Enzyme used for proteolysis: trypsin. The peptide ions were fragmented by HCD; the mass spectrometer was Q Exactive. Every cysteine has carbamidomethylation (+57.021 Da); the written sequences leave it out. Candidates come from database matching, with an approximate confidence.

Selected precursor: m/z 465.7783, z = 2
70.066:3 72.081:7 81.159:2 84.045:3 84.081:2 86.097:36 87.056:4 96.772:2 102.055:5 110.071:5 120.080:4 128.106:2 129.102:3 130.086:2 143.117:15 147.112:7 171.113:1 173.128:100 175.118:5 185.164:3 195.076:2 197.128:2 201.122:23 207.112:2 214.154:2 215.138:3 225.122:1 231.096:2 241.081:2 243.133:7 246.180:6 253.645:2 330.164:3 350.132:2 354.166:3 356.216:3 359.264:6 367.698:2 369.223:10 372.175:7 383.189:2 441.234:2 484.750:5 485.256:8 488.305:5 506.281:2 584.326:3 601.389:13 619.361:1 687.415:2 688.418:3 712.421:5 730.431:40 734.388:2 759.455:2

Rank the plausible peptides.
{"SLEIELVK": "99%"}

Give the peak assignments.
72.08: V immonium
84.05: E-18 immonium
84.08: K-17 immonium
86.10: L/I immonium
102.06: E immonium
129.10: y1-18
130.09: y1-17
147.11: y1
173.13: a2
201.12: b2
215.14: int. LE-28
225.12: int. LE-18
243.13: int. LE
246.18: y2
330.16: b3
354.17: int. EIE-18
356.22: int. LEI
359.26: y3
372.18: int. EIE
485.26: int. LEIE
488.31: y4
601.39: y5
712.42: y6-18
730.43: y6
Probable second peptide in the scan: EEGISFDIHPPR, 3+, precursor 466.23. Ions: y1 175.12, y3 369.22, y4 506.28, y5 619.36, y6 734.39